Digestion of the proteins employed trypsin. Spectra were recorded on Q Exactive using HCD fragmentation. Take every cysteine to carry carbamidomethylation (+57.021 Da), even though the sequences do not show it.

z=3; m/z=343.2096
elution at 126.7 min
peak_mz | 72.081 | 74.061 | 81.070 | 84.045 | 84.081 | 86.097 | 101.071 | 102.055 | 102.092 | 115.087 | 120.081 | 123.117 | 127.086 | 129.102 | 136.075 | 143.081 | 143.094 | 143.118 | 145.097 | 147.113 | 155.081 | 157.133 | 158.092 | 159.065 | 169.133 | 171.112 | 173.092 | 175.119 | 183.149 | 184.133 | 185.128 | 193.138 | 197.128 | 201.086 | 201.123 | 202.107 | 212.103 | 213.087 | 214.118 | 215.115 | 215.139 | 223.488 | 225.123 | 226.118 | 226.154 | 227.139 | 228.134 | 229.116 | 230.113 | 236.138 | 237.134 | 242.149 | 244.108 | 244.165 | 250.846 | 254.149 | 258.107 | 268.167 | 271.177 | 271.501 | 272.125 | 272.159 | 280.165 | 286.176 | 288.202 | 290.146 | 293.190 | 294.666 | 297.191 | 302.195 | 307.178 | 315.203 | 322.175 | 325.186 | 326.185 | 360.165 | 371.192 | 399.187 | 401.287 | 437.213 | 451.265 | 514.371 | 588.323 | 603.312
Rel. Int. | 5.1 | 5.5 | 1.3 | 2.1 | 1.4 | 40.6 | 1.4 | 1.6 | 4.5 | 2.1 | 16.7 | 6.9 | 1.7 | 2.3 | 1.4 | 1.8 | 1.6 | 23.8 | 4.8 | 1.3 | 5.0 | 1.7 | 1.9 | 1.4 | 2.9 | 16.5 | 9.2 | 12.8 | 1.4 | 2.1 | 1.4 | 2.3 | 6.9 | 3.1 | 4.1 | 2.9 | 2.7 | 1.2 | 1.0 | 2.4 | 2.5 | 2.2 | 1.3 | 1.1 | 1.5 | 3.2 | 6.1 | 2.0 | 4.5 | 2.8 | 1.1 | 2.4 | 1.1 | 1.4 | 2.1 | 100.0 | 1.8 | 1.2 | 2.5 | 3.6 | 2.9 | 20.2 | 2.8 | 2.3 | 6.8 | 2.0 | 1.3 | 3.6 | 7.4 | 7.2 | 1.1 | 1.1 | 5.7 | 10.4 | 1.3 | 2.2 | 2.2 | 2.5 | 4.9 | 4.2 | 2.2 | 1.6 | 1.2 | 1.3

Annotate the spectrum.
* 175.12 = y1 +R
* 288.20 = y2 +L
* 401.29 = y3 +L
* 514.37 = y4 +L
* 158.09 = y1-17
* 271.18 = y2-17
* 399.19 = b4-18
* 74.06 = imm T
* 86.10 = imm L/I

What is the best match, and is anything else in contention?
SDTLPLLLR 98%

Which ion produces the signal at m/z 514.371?
Ion: y4. m/z: 514.371. Corresponds to the last 4 residues (LLLR), charge 1+.

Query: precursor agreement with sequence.
Error -0.4 ppm vs. calculated m/z 343.2097.